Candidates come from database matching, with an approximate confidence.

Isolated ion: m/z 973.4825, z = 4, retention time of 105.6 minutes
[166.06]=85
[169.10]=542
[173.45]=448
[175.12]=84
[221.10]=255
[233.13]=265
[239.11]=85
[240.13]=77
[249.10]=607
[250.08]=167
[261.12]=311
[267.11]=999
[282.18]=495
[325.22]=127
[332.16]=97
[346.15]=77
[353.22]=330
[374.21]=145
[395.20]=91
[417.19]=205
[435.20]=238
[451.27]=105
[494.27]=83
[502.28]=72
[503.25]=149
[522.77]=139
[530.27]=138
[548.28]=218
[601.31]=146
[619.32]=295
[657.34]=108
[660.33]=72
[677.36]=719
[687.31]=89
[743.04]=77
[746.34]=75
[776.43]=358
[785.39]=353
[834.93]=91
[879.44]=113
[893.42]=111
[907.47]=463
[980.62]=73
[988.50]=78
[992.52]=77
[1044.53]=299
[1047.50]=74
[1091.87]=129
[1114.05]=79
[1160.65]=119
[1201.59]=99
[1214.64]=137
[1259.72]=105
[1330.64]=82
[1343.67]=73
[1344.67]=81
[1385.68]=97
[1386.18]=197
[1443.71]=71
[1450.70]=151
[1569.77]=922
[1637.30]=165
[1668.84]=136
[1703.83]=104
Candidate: EHPAIAPYLEGGTSIEYSGHLVPEEGLHMVPELYR
Conf.: 99%
Elemental formula: C176H264N44O54S; Theoretical neutral mass: 3889.8985 Da; Precursor error: +0.6 ppm; Matched intensity: 77%; Bonds covered: 18 of 34; Protein: FAD dependent oxidoreductase (fixC, D5REM2); Taxon: Fusobacterium nucleatum; Order not shown by the fragments: E1-H2, P3-A4, P7-Y8, G11-S18, G19-L21, P23-E24, G26-L27, P31-E32, L33-Y34
Explained peaks:
169.10,internal PA
175.12,y1
233.13,internal PY-CO
239.11,a2
249.10,b2-H2O
261.12,internal PY
267.11,b2
282.18,internal PAI
332.16,internal APY
346.15,b3-H2O
353.22,internal PAIA
374.21,internal PYL
395.20,internal SGHL
417.19,b4-H2O
435.20,b4
451.27,y3
503.25,internal PYLE
522.77,y8^2
530.27,b5-H2O
548.28,b5
601.31,b6-H2O
619.32,b6
660.33,y5-NH3
677.36,y5
776.43,y6
785.39,y13^2
834.93,y14^2
879.44,b8
907.47,y7
988.50,y17^2
992.52,b9
1044.53,y8
1214.64,y10
1343.67,y11
1344.67,y11+i
1385.68,y25^2
1386.18,y25^2+i
1569.77,y13
1668.84,y14

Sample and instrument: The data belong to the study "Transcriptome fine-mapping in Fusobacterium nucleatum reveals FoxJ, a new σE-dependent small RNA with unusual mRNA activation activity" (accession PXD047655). organism=Fusobacterium nucleatum subsp. nucleatum ATCC 23726. Experimental condition: strain: ATCC 23726; material: cells; genome: NZ_CP028109.1. The digest was prepared with trypsin. Instrument used: Orbitrap Fusion. Fragmentation used: HCD.